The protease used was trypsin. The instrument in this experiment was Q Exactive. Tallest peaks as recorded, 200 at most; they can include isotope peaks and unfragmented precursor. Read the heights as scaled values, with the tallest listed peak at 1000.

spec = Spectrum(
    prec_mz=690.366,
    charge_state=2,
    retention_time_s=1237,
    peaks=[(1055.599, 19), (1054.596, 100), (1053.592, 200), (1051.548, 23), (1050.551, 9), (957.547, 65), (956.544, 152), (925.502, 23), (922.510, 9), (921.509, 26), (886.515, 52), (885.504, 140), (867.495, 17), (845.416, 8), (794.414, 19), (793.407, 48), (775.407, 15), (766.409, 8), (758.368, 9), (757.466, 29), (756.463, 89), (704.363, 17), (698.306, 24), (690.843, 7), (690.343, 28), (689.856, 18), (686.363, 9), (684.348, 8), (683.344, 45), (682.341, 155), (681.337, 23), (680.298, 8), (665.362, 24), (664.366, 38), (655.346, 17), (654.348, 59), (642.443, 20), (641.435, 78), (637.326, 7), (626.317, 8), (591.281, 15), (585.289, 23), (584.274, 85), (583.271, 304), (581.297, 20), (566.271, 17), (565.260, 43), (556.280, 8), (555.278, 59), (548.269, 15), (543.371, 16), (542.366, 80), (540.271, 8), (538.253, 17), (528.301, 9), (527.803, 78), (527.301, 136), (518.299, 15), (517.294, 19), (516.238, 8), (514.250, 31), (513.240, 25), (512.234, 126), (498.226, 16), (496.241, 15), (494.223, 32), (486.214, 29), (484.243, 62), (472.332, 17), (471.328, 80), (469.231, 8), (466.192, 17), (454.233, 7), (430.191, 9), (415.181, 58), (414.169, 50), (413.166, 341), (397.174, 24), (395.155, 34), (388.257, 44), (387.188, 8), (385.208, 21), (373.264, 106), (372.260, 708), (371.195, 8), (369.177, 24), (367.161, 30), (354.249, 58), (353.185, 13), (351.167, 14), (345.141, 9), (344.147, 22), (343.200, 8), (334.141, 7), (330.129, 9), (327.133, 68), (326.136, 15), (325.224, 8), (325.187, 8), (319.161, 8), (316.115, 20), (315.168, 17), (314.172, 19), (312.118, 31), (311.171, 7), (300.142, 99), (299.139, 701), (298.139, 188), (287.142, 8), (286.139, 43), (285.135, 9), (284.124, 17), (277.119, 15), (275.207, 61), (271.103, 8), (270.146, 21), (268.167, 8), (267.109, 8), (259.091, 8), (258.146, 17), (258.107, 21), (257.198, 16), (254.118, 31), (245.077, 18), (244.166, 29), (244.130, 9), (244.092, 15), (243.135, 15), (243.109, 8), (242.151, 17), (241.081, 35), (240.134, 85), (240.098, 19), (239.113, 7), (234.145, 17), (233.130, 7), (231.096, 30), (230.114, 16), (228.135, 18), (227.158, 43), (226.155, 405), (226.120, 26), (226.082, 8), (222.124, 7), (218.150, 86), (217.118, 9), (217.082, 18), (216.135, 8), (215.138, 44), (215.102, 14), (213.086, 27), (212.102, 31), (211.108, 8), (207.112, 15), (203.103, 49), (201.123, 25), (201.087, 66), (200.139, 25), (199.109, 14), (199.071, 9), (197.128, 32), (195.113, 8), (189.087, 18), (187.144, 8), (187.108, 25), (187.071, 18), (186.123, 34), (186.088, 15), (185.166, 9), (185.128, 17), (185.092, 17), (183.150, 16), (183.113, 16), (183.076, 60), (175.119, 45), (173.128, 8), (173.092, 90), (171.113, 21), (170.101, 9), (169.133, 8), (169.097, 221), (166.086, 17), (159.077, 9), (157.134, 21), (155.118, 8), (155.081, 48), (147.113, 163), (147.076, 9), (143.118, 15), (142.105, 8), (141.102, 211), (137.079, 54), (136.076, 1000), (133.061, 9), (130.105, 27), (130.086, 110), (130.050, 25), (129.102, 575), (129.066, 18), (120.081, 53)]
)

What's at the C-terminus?
Residue: lysine (K).

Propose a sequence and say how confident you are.
  YYPAEDVAVPKK | 99%

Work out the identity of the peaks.
y(1) +K 147.113; y(2) +K 275.207; y(3) +P 372.260; y(4) +V 471.328; y(5) +A 542.366; y(6) +V 641.435; y(7) +D 756.463; y(8) +E 885.504; y(9) +A 956.544; y(10) +P 1053.592; y(10)^2+ 527.301; b(2) +YY 327.133; y(1)-H2O 129.102; y(1)-NH3 130.086; y(2)-H2O 257.198; y(3)-H2O 354.249; y(8)-H2O 867.495; a(2) 299.139; internal PA-CO 141.102; internal VA-CO 143.118; internal PA 169.097; internal VP-CO 169.133; internal VA 171.113; internal DV-CO 187.108; internal VP 197.128; internal DV 215.102; internal ED-CO 217.082; internal PK 226.155; internal ED 245.077; internal AVP 268.167; internal DVA 286.139; internal PAE 298.139; internal AED 316.115; internal VPK 325.224; internal EDV-H2O 326.136; internal EDV 344.147; internal DVAV 385.208; internal PAED 413.166; internal AEDV 415.181; internal PAEDV 512.234; internal PAEDVA 583.271; imm. Y 136.076; y(1)-H2O M+1 130.105; imm. Y M+1 137.079; internal PA-CO M+1 142.105; internal PA M+1 170.101; internal PK M+1 227.158; internal DVA M+1 287.142; a(2) M+1 300.142; y(3) M+1 373.264; internal PAED M+1 414.169; y(4) M+1 472.332; internal PAEDV M+1 513.240; y(10)^2+ M+1 527.803; y(10)^2+ M+2 528.301; y(5) M+1 543.371; internal PAEDVA M+1 584.274; y(6) M+1 642.443; y(7) M+1 757.466; y(8) M+1 886.515; y(9) M+1 957.547; y(10) M+1 1054.596; y(10) M+2 1055.599
Probably co-isolated: EAEEKEFEGLAK, 2+, precursor 690.34. Ions: b(2) 201.087; y(2) 218.150; b(3) 330.129; y(4) 388.257; y(6) 664.366; y(7) 793.407; y(8) 921.509; y(9) 1050.551